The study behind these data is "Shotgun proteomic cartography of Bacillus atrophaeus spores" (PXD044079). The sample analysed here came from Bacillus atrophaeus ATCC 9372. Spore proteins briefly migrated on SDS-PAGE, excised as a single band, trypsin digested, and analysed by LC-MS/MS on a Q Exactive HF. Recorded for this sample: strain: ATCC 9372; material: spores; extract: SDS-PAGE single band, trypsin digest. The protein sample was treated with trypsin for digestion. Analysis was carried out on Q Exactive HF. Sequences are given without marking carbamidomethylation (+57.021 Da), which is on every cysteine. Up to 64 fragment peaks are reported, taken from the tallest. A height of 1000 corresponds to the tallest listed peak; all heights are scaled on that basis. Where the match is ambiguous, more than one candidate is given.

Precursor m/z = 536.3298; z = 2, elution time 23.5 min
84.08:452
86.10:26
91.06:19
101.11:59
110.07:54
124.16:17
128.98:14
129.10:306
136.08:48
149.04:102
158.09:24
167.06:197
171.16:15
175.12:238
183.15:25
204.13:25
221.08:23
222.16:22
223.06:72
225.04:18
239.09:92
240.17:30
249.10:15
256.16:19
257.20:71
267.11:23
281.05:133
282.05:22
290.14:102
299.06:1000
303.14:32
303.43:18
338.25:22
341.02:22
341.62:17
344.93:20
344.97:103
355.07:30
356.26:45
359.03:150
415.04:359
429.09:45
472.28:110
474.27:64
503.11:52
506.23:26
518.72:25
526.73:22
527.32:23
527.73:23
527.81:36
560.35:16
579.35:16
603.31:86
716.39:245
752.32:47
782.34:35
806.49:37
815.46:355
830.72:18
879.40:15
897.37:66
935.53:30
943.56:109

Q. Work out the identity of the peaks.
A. 175.12 y_1 +R, 290.14 y_2 +D, 474.27 y_4 +AI, 603.31 y_5 +E, 716.39 y_6 +L, 815.46 y_7 +V, 943.56 y_8 +K, 472.28 y_8 2+, 257.20 b_2 +KK, 356.26 b_3 +V, 158.09 y_1-NH3, 240.17 b_2-NH3, 338.25 b_3-H2O, 101.11 a_1, 527.32 precursor-H2O 2+, 527.81 precursor-NH3 2+, 84.08 Imm-K-NH3, 86.10 Imm-L/I

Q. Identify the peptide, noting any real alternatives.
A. KKVLEAIDR [99%]